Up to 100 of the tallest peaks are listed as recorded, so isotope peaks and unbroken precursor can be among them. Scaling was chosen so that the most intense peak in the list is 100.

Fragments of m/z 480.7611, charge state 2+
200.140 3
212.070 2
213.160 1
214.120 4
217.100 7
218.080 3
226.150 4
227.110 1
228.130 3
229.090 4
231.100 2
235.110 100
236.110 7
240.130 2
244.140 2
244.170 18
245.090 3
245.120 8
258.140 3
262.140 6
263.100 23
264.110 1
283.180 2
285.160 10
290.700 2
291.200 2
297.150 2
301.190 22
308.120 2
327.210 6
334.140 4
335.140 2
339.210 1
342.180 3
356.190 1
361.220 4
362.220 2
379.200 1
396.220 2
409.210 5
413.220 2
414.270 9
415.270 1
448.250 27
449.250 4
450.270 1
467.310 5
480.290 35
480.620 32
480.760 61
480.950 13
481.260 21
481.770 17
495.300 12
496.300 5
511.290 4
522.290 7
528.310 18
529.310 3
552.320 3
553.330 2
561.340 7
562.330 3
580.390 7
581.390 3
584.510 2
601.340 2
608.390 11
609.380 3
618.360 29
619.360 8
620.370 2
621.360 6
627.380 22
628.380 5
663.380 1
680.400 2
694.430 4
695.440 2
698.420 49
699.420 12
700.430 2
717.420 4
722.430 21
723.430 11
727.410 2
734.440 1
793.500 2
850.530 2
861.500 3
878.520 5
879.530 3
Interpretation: DFAVNLGPK [secure]
Molecular formula: C44H69N11O13 | Precursor mass error: +0.0 ppm | Explained intensity: 48% | Cleavages seen: 6 of 8 | Order taken from the database: D1-F2, P8-K9
Fragment assignments:
- int VN, 214.120
- a2, 235.110
- y2, 244.170
- b2-H2O, 245.090
- b2, 263.100
- y3, 301.190
- b3, 334.140
- b3 M+1, 335.140
- y4, 414.270
- y4 M+1, 415.270
- prec++, 480.760
- prec++ M+1, 481.260
- y5-NH3, 511.290
- y5, 528.310
- y5 M+1, 529.310
- y6, 627.380
- y6 M+1, 628.380
- y7, 698.420
- y7 M+1, 699.420

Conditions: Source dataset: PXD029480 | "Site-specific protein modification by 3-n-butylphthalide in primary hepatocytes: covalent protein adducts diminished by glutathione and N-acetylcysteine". The biological source of the sample is Rattus norvegicus. Cleaved with trypsin. Note that the instrument was Q Exactive HF-X.